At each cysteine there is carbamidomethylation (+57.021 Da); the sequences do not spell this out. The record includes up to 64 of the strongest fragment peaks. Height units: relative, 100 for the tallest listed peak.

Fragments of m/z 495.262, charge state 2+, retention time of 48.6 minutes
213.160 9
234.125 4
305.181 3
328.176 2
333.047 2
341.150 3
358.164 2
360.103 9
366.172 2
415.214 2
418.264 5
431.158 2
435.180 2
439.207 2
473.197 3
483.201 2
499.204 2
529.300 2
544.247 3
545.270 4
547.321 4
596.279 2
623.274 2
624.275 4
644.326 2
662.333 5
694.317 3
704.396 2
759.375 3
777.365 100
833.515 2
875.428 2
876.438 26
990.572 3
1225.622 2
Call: LVDDELASK
Confidence in the match: 0.99
Modifications: none
Elemental formula: C42H72N10O17
Bond coverage: 5 of 8
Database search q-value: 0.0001
Stretches of unproven order: D4-E5, A7-K9
Peak labels: 305.18 is y3 +ASK; 418.26 is y4 +L; 662.33 is y6 +DE; 777.37 is y7 +D; 876.44 is y8 +V; 213.16 is b2 +LV; 529.30 is y5-H2O; 644.33 is y6-H2O; 358.16 is DEL internal; 360.10 is DDE internal

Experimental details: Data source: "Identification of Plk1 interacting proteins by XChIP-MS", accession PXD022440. Sampled organism(s): Xenopus laevis. Sample details: material: chromatin immunoprecipitate from sperm nuclei replicated in egg extract; extract: formaldehyde cross-linked chromatin immunoprecipitation, in-gel tryptic digest. Proteolysis: trypsin. Data were collected on TripleTOF 4600.